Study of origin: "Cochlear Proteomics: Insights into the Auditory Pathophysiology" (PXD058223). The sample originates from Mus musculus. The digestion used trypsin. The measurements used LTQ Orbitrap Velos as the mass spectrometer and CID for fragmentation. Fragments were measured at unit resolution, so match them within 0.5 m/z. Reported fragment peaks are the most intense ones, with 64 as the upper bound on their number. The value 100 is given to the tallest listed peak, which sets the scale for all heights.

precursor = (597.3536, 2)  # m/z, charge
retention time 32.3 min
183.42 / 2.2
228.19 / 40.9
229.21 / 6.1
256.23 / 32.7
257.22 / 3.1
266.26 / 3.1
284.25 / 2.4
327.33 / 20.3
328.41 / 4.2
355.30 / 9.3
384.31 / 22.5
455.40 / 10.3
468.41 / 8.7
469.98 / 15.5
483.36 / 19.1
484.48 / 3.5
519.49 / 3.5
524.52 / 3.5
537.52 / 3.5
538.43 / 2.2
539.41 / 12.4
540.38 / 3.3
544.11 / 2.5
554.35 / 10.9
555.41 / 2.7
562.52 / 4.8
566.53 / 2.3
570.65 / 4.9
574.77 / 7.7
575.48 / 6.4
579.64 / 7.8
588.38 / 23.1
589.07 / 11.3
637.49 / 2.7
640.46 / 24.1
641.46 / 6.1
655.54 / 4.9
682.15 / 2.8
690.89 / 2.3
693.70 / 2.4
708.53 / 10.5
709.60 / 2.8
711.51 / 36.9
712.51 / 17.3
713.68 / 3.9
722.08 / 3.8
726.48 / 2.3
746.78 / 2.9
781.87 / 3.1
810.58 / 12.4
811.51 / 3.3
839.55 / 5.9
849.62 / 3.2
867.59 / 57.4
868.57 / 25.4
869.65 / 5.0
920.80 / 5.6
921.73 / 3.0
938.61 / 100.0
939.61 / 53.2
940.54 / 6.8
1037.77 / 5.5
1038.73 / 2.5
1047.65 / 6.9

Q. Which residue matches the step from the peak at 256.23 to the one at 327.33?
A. Peak-to-peak difference 71.10; matches alanine (A), residue mass 71.04.

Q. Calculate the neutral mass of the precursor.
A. 1192.693 Da, the result of (m/z minus 1.00728) times 2.

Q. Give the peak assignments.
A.
284.25: y2+ +HK
355.30: y3+ +A
468.41: y4+ +L
539.41: y5+ +A
640.46: y6+ +T
711.51: y7+ +A
810.58: y8+ +V
867.59: y9+ +G
938.61: y10+ +A
469.98: y10++
1037.77: y11+ +V
519.49: y11++
256.23: b2+ +(cam)-VV
327.33: b3+ +A
384.31: b4+ +G
483.36: b5+ +V
554.35: b6+ +A
655.54: b7+ +T
726.48: b8+ +A
839.55: b9+ +L
1047.65: b11+ +AH
266.26: y2-H2O+
849.62: y9-H2O+
637.49: b7-H2O+
708.53: b8-H2O+
228.19: a2+
455.40: a5+
588.38: p-H2O++
484.48: b5+ isotope
540.38: y5+ isotope
555.41: b6+ isotope
641.46: y6+ isotope
709.60: b8-H2O+ isotope
712.51: y7+ isotope
811.51: y8+ isotope
868.57: y9+ isotope
939.61: y10+ isotope
1038.73: y11+ isotope

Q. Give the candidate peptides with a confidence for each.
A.
1. (cam)-VVAGVATALAHK [probable]